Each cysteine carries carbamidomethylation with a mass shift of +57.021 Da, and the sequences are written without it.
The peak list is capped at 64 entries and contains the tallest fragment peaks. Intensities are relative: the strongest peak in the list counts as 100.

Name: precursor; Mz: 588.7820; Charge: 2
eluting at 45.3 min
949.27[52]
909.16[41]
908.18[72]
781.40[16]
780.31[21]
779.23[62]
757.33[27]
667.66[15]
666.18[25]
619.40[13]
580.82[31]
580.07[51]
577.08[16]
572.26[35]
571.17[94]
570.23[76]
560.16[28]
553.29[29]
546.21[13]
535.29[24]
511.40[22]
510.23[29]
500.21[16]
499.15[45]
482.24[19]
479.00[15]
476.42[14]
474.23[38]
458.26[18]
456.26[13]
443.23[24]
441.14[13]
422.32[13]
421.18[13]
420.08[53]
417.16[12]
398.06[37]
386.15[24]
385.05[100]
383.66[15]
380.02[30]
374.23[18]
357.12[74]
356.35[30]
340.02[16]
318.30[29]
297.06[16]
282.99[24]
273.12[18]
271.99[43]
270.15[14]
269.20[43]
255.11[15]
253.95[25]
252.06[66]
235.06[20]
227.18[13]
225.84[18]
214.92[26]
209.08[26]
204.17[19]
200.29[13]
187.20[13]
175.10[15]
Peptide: (+26)-NKELMDNMR [80%] / something else [20%]
Measured neutral mass: 1175.549 Da
Peak labels:
949.27[52] [unknown]
909.16[41] [y7 M+1]
908.18[72] [y7]
781.40[16] [unknown]
780.31[21] [y6 M+1]
779.23[62] [y6]
757.33[27] [b6]
667.66[15] [unknown]
666.18[25] [y5]
619.40[13] [unknown]
580.82[31] [unknown]
580.07[51] [precursor-H2O++]
577.08[16] [unknown]
572.26[35] [unknown]
571.17[94] [unknown]
570.23[76] [unknown]
560.16[28] [unknown]
553.29[29] [unknown]
546.21[13] [unknown]
535.29[24] [y4]
511.40[22] [unknown]
510.23[29] [unknown]
500.21[16] [unknown]
499.15[45] [unknown]
482.24[19] [unknown]
479.00[15] [unknown]
476.42[14] [unknown]
474.23[38] [unknown]
458.26[18] [unknown]
456.26[13] [unknown]
443.23[24] [unknown]
441.14[13] [unknown]
422.32[13] [unknown]
421.18[13] [y3 M+1]
420.08[53] [y3]
417.16[12] [unknown]
398.06[37] [b3]
386.15[24] [unknown]
385.05[100] [unknown]
383.66[15] [unknown]
380.02[30] [b3-H2O]
374.23[18] [unknown]
357.12[74] [unknown]
356.35[30] [unknown]
340.02[16] [unknown]
318.30[29] [unknown]
297.06[16] [unknown]
282.99[24] [unknown]
273.12[18] [unknown]
271.99[43] [unknown]
270.15[14] [unknown]
269.20[43] [b2]
255.11[15] [unknown]
253.95[25] [unknown]
252.06[66] [b2-NH3]
235.06[20] [unknown]
227.18[13] [unknown]
225.84[18] [unknown]
214.92[26] [unknown]
209.08[26] [unknown]
204.17[19] [unknown]
200.29[13] [unknown]
187.20[13] [unknown]
175.10[15] [y1]

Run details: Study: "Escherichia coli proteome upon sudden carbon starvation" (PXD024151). Source organism: Escherichia coli. Sample conditions: material: cells. Protease: trypsin. Instrument: LTQ Orbitrap Elite; fragmentation: CID. Fragments were measured at unit resolution, so match them within 0.5 m/z.